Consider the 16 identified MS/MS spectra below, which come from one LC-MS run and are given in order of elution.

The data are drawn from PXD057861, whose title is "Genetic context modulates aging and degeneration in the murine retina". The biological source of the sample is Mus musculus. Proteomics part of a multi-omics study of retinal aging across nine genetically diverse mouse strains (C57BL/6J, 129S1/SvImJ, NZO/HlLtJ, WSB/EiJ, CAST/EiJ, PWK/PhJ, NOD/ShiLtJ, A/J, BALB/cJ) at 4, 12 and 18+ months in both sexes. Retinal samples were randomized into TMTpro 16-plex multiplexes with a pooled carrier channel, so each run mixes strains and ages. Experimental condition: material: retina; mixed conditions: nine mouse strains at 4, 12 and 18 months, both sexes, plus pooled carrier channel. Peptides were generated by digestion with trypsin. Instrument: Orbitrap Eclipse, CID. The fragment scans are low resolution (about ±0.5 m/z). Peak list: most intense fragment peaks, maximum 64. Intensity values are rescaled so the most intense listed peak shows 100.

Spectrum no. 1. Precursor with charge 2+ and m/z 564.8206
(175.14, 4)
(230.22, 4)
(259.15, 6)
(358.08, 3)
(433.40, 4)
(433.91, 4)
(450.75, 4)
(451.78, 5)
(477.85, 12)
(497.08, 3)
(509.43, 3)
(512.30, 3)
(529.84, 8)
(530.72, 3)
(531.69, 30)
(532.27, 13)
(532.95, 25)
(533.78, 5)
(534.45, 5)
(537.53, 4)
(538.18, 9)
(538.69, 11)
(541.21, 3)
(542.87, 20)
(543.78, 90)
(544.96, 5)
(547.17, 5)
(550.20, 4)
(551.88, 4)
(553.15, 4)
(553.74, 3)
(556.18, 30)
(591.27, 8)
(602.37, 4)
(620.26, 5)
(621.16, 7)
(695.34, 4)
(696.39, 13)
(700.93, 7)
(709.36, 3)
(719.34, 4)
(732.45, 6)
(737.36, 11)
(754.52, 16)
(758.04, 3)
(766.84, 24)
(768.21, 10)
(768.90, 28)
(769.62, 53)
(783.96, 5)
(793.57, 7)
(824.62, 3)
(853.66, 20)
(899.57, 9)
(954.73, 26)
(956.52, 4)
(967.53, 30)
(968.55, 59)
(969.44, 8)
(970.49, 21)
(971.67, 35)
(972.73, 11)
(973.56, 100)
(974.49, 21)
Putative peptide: [+304.2071]-QTGYVTR, highly likely
Backbone bonds with an ion: 6 of 6
Peak annotations: precursor-18^2 (556.18) | b6 (954.73) | b5 (853.66) | b4 (754.52) | y6 (696.39) | b4-17 (737.36) | y4 (538.18) | b3 (591.27) | b2 (534.45) | b1 (433.40) | y1 (175.14)

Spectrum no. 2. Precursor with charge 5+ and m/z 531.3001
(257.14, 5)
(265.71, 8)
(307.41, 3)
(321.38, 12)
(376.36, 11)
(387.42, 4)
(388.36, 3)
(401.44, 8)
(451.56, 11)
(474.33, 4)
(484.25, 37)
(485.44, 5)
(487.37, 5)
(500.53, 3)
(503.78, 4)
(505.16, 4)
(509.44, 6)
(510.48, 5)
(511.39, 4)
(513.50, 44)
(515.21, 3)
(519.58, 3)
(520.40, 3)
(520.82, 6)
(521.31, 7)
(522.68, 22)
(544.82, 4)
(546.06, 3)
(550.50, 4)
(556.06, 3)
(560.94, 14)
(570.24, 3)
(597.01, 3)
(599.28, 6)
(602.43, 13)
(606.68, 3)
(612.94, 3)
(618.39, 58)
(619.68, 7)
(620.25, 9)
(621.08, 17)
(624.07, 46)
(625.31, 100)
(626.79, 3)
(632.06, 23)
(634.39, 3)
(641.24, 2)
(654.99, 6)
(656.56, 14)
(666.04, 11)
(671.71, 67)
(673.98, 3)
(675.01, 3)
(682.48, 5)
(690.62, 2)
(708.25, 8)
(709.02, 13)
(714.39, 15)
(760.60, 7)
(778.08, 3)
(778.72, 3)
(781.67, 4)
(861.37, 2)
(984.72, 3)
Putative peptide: [+304.2071]-AHQC[+57.0215]GDDDK[+304.2071]TRPLVK[+304.2071], almost certain
Backbone bonds with an ion: 10 of 14
Peak annotations: y12^3 (671.71) | y11^3 (618.39) | b2 (513.50) | y7^3 (484.25) | b11^3 (632.06) | y8^3 (522.68) | y13^3 (714.39) | y9^3 (560.94) | b8^2 (602.43) | b3^2 (321.38) | y1 (451.56) | b1 (376.36) | y4 (760.60) | y2 (550.50) | b7^2 (544.82)

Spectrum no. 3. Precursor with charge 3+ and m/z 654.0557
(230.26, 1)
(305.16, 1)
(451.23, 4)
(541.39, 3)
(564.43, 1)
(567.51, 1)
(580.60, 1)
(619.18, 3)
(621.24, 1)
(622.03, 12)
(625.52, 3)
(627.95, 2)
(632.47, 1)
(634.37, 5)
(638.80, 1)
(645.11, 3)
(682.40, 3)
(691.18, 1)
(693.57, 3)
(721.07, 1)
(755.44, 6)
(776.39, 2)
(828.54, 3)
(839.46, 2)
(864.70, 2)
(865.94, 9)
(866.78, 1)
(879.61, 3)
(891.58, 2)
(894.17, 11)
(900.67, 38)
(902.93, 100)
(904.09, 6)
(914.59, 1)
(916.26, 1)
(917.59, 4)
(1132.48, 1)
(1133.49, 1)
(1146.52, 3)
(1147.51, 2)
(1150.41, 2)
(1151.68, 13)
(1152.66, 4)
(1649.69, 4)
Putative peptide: [+304.2071]-SQEK[+304.2071]GELEK[+304.2071], highly likely
Backbone bonds with an ion: 3 of 8
Peak annotations: b8^2 (755.44) | b6^2 (634.37) | y1 (451.23) | b4^2 (541.39) | y5 (879.61) | b6-18^2 (625.52) | y3 (693.57)

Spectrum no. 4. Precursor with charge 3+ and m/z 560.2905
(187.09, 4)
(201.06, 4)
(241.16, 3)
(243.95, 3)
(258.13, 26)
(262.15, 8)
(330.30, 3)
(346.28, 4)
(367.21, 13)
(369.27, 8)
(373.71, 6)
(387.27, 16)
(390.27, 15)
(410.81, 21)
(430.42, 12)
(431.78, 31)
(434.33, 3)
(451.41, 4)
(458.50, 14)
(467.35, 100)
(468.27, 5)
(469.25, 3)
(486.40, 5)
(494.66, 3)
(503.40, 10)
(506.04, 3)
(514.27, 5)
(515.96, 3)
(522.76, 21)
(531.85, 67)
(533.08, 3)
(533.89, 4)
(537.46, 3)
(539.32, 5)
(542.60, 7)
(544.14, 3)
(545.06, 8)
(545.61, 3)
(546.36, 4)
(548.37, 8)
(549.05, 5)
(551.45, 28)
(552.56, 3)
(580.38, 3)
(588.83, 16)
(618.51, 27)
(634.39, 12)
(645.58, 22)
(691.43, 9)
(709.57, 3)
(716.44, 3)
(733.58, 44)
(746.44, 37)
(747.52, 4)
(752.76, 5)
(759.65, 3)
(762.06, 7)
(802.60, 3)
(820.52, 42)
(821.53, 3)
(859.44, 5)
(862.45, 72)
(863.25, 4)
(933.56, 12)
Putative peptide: [+304.2071]-EEQELQDIQSR, almost certain
Backbone bonds with an ion: 8 of 10
Peak annotations: b5^2 (467.35) | b4 (820.52) | y6 (746.44) | y5 (618.51) | b8^2 (645.58) | b4^2 (410.81) | b7^2 (588.83) | y3 (390.27) | b5-18^2 (458.50) | b5 (933.56) | y7^2 (430.42) | y4 (503.40) | b3 (691.43) | y2 (262.15) | y6^2 (373.71) | y7 (859.44) | y6 iso1 (747.52) | b4 iso1 (821.53) | b9^2 (709.57) | b1 (434.33)

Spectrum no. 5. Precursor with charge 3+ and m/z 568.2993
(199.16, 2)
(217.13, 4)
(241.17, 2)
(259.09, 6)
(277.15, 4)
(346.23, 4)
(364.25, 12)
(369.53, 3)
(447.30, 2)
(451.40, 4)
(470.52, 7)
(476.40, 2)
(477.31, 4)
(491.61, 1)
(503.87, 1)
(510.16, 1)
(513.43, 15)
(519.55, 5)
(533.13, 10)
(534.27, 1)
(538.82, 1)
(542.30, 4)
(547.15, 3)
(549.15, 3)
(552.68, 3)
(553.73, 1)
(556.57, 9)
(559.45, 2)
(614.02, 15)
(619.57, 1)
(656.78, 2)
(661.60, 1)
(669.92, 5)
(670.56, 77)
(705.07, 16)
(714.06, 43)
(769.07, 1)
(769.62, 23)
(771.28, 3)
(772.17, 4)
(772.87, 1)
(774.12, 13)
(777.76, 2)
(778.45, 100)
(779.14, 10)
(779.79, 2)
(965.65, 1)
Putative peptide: [+304.2071]-VVVHQETEISEE, highly likely
Backbone bonds with an ion: 4 of 11
Peak annotations: b11^2 (778.45) | b9^2 (670.56) | b10^2 (714.06) | b11-18^2 (769.62) | b10-18^2 (705.07) | b8^2 (614.02) | y3 (364.25) | y2-18 (259.09) | y9-18^2 (542.30) | y3-18 (346.23) | y2 (277.15) | y4 (477.31)

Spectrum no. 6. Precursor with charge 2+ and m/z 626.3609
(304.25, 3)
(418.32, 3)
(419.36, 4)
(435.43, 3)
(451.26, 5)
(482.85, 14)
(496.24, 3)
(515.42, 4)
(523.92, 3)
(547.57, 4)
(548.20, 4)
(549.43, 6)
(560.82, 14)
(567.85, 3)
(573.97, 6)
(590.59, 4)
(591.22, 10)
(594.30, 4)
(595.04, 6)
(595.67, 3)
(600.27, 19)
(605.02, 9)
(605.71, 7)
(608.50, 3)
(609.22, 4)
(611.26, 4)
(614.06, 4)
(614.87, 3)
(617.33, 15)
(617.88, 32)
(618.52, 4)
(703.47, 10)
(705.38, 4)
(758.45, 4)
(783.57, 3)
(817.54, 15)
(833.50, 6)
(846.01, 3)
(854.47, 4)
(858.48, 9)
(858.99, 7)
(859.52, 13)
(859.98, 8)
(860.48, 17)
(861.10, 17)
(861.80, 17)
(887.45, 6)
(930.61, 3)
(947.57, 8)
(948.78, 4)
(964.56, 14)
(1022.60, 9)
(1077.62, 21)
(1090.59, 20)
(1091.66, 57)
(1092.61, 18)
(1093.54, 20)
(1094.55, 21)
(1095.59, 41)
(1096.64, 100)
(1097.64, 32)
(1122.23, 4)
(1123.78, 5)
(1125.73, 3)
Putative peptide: [+304.2071]-NQGVNFLR, highly likely
Backbone bonds with an ion: 6 of 7
Peak annotations: b7 (1077.62) | b5 (817.54) | precursor-18^2 (617.33) | b6 (964.56) | b4 (703.47) | b6-17 (947.57) | y7 (833.50) | y4 (549.43) | y6 (705.38) | b1 (419.36) | y3 (435.43) | y3-17 (418.32)

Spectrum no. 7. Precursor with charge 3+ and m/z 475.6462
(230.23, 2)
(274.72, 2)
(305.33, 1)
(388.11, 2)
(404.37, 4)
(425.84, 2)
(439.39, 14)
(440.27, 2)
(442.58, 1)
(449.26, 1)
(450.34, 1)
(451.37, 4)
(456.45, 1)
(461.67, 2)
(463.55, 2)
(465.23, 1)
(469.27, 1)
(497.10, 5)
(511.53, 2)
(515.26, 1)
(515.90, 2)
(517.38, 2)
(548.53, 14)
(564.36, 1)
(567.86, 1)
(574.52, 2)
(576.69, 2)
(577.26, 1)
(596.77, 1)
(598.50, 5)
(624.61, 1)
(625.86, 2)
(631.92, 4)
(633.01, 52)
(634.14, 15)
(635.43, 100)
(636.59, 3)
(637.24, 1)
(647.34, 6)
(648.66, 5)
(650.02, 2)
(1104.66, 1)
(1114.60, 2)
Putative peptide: [+304.2071]-VLGFRPK[+304.2071], highly likely
Backbone bonds with an ion: 4 of 6
Peak annotations: y2 (548.53) | b5^2 (439.39) | y1 (451.37) | b1 (404.37) | b3 (574.52)

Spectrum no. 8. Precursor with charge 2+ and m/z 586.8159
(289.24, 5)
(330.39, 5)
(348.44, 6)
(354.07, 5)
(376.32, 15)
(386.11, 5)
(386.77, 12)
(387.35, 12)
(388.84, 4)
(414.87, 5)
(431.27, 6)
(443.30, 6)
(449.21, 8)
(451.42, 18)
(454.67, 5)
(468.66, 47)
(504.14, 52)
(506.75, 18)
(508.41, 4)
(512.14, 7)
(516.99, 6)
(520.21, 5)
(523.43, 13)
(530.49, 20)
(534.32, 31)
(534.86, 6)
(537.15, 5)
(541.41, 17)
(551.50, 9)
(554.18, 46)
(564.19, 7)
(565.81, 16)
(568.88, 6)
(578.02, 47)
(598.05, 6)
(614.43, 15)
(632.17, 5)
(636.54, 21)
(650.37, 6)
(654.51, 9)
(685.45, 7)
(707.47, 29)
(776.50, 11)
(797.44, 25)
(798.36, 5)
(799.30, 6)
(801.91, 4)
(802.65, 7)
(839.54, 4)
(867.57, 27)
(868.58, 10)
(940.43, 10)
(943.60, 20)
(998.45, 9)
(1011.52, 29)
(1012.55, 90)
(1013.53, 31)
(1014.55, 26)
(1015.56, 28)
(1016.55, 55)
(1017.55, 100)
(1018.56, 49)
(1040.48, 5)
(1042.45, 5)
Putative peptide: [+304.2071]-AFLAC[+57.0215]MR, highly likely
Backbone bonds with an ion: 6 of 6
Peak annotations: precursor-18^2 (578.02) | b4 (707.47) | b5 (867.57) | y6 (797.44) | b3 (636.54) | b1 (376.32) | b2 (523.43) | b5 iso1 (868.58) | b6 (998.45) | y3-17 (449.21) | a1 (348.44) | y5 (650.37) | y2-17 (289.24) | y6 iso1 (798.36) | y4-17 (520.21) | a5 (839.54)

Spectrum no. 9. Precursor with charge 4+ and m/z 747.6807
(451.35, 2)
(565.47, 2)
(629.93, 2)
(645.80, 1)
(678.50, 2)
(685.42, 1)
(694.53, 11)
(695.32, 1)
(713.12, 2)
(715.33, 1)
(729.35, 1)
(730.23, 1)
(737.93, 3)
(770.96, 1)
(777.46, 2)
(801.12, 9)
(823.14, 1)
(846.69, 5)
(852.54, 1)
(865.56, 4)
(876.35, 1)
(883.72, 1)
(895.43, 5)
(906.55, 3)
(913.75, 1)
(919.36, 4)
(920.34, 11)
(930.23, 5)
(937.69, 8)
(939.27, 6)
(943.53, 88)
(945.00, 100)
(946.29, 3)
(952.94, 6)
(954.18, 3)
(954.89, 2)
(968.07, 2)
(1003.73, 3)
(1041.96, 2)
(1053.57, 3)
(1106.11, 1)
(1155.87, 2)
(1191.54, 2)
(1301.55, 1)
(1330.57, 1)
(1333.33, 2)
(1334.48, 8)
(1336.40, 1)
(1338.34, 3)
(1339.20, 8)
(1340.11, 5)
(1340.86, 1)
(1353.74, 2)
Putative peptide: [+304.2071]-GC[+57.0215]GVVEFK[+304.2071]DEEFVK[+304.2071]K[+304.2071], almost certain
Backbone bonds with an ion: 9 of 14
Peak annotations: y6^2 (694.53) | b9^2 (801.12) | b11^2 (930.23) | b12^2 (1003.73) | b6 (906.55) | y10^3 (737.93) | b7 (1053.57) | y1 (451.35) | b4 (678.50) | y8^2 (968.07) | y9^2 (1041.96) | y5^2 (629.93)

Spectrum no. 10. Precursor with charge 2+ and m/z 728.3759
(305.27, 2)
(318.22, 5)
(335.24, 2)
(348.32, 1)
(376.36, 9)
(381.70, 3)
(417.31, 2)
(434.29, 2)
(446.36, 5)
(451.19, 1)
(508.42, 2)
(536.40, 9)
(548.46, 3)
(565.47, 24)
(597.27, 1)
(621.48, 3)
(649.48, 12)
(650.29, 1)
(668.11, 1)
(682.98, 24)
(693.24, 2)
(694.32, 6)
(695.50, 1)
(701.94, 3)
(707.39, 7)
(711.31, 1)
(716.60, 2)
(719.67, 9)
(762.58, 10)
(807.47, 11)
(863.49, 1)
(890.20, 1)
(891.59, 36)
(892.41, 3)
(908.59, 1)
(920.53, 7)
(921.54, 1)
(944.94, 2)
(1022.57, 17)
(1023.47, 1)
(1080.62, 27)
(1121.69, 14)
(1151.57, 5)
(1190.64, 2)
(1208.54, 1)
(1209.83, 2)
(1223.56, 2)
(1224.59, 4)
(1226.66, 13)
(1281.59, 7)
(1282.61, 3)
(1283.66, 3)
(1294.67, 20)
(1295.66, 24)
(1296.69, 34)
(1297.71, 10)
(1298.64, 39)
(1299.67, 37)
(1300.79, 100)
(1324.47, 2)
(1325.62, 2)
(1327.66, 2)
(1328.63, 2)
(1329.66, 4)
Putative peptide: [+304.2071]-AC[+57.0215]ILEMVC[+57.0215]R, almost certain
Backbone bonds with an ion: 8 of 8
Peak annotations: b5 (891.59) | y8 (1080.62) | y4 (565.47) | b6 (1022.57) | b7 (1121.69) | b3 (649.48) | y6 (807.47) | b4 (762.58) | precursor-18^2 (719.67) | b1 (376.36) | b2 (536.40) | y7 (920.53) | b8 (1281.59) | y5 (694.32) | y2-17 (318.22) | b8 iso1 (1282.61) | y4-17 (548.46) | a3 (621.48) | b5 iso1 (892.41) | y3-17 (417.31) | y2 (335.24) | y3 (434.29) | a2 (508.42) | b3 iso1 (650.29) | y7 iso1 (921.54) | b6 iso1 (1023.47) | y5 iso1 (695.50)

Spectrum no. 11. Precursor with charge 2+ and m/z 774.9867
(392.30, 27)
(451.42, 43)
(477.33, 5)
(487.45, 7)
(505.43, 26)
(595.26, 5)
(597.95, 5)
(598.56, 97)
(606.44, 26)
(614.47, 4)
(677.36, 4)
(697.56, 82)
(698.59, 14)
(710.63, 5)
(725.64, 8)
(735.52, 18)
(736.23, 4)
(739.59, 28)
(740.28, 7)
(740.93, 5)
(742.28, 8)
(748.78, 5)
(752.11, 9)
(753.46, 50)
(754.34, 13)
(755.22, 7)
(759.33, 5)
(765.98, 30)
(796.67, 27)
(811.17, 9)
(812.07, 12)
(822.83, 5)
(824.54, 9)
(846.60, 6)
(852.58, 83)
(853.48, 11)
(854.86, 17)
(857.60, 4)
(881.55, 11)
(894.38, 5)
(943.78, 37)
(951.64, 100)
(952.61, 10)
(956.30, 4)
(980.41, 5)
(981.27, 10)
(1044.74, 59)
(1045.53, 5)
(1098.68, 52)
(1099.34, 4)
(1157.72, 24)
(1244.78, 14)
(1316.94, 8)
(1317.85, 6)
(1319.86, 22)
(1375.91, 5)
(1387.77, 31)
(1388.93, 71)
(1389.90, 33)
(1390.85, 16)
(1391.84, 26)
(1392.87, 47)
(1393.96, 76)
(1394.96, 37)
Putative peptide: [+304.2071]-SITFVVFK[+304.2071], almost certain
Backbone bonds with an ion: 7 of 7
Peak annotations: b6 (951.64) | y2 (598.56) | b5 (852.58) | y3 (697.56) | y6 (1044.74) | b7 (1098.68) | b4 (753.46) | y1 (451.42) | y5 (943.78) | precursor-18^2 (765.98) | b1 (392.30) | y4 (796.67) | b2 (505.43) | b3 (606.44) | y7 (1157.72) | b4-18 (735.52) | y3 iso1 (698.59) | b4 iso1 (754.34) | b5 iso1 (853.48) | b6 iso1 (952.61) | b2-18 (487.45) | a2 (477.33)

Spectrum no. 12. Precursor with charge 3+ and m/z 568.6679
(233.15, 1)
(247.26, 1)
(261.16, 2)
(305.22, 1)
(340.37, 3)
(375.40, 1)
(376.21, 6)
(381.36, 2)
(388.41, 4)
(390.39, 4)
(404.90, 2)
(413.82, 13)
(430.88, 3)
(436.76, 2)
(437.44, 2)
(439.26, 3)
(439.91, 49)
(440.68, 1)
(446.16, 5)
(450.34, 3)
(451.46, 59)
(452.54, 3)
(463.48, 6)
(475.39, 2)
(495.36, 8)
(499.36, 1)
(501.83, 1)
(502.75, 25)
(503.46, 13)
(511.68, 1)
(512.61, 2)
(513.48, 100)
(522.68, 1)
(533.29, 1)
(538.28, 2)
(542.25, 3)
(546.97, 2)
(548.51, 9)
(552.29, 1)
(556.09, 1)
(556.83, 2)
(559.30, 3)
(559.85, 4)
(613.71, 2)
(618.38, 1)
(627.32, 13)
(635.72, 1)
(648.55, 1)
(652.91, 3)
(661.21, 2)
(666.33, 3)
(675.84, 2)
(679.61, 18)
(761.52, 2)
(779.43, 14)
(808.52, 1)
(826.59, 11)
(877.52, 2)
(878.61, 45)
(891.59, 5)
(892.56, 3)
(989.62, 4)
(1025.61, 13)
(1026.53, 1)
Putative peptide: [+304.2071]-METIVFLDK[+304.2071], almost certain
Backbone bonds with an ion: 5 of 8
Peak annotations: b6^2 (513.48) | y1 (451.46) | b5^2 (439.91) | b5 (878.61) | y3 (679.61) | b4 (779.43) | b6 (1025.61) | y4^2 (413.82) | b8^2 (627.32) | y4 (826.59) | y2-18 (548.51) | y5^2 (463.48) | b4^2 (390.39) | b5-18^2 (430.88) | y3^2 (340.37) | b3 (666.33) | y1 iso1 (452.54) | y4-18^2 (404.90) | b4-18^2 (381.36) | b6 iso1 (1026.53)

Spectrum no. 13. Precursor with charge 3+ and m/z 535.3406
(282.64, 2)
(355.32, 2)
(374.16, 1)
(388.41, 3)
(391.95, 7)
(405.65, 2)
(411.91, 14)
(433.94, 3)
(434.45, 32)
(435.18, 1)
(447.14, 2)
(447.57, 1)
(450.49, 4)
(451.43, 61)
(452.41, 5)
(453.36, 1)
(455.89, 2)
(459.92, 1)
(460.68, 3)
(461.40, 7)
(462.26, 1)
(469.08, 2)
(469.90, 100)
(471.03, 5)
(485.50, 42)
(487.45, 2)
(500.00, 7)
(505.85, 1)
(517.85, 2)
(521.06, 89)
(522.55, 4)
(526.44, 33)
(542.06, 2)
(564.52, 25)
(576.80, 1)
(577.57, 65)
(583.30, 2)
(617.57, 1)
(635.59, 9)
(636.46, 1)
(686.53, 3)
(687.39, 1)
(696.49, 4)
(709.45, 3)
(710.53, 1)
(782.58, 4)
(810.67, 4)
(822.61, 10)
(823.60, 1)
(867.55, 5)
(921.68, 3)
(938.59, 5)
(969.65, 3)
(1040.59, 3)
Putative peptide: [+304.2071]-YQLLFALK[+304.2071], almost certain
Backbone bonds with an ion: 5 of 7
Peak annotations: b6^2 (521.06) | b7^2 (577.57) | y1 (451.43) | b5^2 (485.50) | y2 (564.52) | b4^2 (411.91) | b4 (822.61) | y3 (635.59) | y4^2 (391.95) | y1 iso1 (452.41) | y4 (782.58) | b5 (969.65) | b6 (1040.59) | b3 (709.45) | y3 iso1 (636.46) | b4 iso1 (823.60) | b3 iso1 (710.53)

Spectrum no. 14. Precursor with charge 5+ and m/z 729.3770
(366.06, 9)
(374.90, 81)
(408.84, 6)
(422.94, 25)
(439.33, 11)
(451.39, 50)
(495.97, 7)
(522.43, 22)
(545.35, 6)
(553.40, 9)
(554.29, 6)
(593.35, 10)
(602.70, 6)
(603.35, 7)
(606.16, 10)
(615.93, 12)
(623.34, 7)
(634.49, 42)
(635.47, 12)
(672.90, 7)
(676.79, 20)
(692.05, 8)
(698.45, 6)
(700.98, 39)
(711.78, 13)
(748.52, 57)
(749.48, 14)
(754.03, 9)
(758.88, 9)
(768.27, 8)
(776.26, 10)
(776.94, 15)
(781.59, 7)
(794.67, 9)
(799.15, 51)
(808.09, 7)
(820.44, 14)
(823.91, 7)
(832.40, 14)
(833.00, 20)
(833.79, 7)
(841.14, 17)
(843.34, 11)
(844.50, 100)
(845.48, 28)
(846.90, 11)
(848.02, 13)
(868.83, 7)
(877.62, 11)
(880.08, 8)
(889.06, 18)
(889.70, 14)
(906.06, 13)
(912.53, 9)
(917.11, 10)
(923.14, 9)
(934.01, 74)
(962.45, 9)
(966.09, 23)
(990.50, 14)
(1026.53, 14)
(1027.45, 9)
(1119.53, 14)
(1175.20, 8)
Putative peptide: [+304.2071]-SLEPLPSSGTDFGALGEEAEFVEVEPEAK[+304.2071], highly likely
Backbone bonds with an ion: 10 of 28
Peak annotations: b5 (844.50) | y4^2 (374.90) | y14^2 (934.01) | y4 (748.52) | y1 (451.39) | b3 (634.49) | b5 iso1 (845.48) | y2 (522.43) | b15^2 (889.06) | y12^2 (841.14) | b14^2 (832.40) | y15^2 (990.50) | y4 iso1 (749.48) | b3 iso1 (635.47) | y5 (877.62) | y5^2 (439.33) | y7^2 (553.40) | b15-18^2 (880.08)

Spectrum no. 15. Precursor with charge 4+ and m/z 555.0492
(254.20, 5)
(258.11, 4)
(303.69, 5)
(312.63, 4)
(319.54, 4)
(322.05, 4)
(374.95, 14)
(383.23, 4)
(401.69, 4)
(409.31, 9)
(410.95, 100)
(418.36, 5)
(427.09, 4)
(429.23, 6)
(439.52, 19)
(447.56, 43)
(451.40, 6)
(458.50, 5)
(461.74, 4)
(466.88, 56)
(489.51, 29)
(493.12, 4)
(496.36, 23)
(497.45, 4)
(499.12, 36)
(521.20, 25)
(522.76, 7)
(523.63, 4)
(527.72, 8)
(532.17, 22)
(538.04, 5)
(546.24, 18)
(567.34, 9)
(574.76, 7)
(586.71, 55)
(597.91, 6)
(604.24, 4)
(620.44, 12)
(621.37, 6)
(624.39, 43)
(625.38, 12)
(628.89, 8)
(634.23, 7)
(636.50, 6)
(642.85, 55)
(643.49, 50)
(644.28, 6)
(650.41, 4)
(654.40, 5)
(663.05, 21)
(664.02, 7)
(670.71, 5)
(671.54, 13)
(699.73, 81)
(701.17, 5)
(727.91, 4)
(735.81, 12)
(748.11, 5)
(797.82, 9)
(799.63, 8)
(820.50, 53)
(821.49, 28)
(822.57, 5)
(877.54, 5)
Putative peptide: [+304.2071]-LAMQEFM[+15.9949]ILPVGASSFR, highly likely
Backbone bonds with an ion: 11 of 16
Peak annotations: y8^2 (410.95) | b9^2 (699.73) | b8^2 (642.85) | y8 (820.50) | y6 (624.39) | b2 (489.51) | y8 iso1 (821.49) | y4 (496.36) | b5^2 (439.52) | b4^2 (374.95) | y6 iso1 (625.38) | b3 (620.44) | y13^2 (735.81) | b11^2 (797.82) | y5 (567.34) | y3 (409.31) | y14^2 (799.63) | b3 iso1 (621.37) | b5 (877.54) | b1 (418.36) | y4 iso1 (497.45)

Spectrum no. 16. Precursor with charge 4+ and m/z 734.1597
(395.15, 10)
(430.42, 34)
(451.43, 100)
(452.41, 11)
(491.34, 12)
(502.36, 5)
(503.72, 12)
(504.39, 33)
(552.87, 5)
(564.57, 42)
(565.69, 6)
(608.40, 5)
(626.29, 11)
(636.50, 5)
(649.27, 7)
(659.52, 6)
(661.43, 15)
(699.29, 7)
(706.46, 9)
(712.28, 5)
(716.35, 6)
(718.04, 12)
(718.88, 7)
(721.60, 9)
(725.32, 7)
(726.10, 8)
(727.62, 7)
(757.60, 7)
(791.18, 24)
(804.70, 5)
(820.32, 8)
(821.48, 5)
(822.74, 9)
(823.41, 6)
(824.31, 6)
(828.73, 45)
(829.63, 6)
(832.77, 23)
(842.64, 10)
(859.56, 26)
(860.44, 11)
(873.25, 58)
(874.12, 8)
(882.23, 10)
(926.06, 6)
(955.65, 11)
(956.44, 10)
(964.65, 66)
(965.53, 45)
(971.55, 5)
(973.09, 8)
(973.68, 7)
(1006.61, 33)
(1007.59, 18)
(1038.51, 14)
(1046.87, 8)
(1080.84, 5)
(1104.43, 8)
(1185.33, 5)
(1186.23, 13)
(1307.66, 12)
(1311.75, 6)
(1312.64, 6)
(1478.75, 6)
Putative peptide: [+304.2071]-SVPAEAFPAFLQTVSLEDYLK[+304.2071], highly likely
Backbone bonds with an ion: 13 of 20
Peak annotations: y1 (451.43) | y14^2 (964.65) | b14-18^2 (873.25) | y2 (564.57) | b6^2 (430.42) | b7 (1006.61) | b6 (859.56) | b13^2 (832.77) | b7 iso1 (1007.59) | b10^2 (661.43) | y15^2 (1038.51) | b2 (491.34) | b11^2 (718.04) | y1 iso1 (452.41) | b6 iso1 (860.44) | y14-18^2 (955.65) | y4 (842.64) | b14^2 (882.23) | b16-18^2 (973.09) | b17^2 (1046.87) | y3 (727.62) | y2 iso1 (565.69) | b4 (659.52) | y5 (971.55)